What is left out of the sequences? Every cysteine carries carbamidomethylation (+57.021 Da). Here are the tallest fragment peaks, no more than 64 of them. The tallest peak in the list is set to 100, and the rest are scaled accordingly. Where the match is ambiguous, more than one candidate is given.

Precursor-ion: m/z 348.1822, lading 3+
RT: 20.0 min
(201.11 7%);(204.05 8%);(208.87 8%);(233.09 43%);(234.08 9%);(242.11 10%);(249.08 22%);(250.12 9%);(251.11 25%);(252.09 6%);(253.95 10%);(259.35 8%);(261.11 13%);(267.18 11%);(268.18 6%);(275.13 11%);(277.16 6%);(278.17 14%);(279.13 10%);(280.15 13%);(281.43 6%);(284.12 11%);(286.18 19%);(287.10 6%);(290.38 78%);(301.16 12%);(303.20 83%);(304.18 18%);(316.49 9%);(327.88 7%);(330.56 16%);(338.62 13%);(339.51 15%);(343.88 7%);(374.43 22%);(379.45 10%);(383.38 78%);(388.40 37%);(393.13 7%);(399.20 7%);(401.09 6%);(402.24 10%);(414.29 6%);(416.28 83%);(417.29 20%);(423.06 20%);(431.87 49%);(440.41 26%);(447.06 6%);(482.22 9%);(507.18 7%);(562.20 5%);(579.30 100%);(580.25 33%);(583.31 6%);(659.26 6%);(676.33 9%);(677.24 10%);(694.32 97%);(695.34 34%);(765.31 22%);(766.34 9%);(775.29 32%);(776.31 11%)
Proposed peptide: YNADYIKR [confident]
Chemical formula: C47H71N13O14; Calculated mass: 1041.5243 Da; Precursor mass error: +0.4 ppm; Backbone bonds with an ion: 6 of 7; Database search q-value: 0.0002; Measured neutral mass: 1041.525 Da; Order taken from the database: K7-R8
What each peak is:
* 233.09 = b4^2
* 278.17 = b2
* 286.18 = y2-NH3
* 290.38 = y4^2
* 303.20 = y2
* 383.38 = y6^2
* 399.20 = y3-NH3
* 416.28 = y3
* 417.29 = y3+i
* 440.41 = y7^2
* 579.30 = y4
* 580.25 = y4+i
* 694.32 = y5
* 695.34 = y5+i
* 765.31 = y6
* 766.34 = y6+i

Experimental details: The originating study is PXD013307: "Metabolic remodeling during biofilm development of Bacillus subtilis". Sampled organism(s): Bacillus subtilis subsp. subtilis NCIB 3610 = ATCC 6051 = DSM 10. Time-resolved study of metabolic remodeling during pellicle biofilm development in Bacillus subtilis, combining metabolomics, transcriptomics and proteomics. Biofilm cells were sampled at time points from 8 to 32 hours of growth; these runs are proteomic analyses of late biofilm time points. Sample conditions: strain: NCIB 3610; material: pellicle biofilm cells; time: 32 h. Protease for the digest: trypsin. Fragmentation type: HCD. Low-resolution MS/MS; allow 0.5 m/z on fragment masses.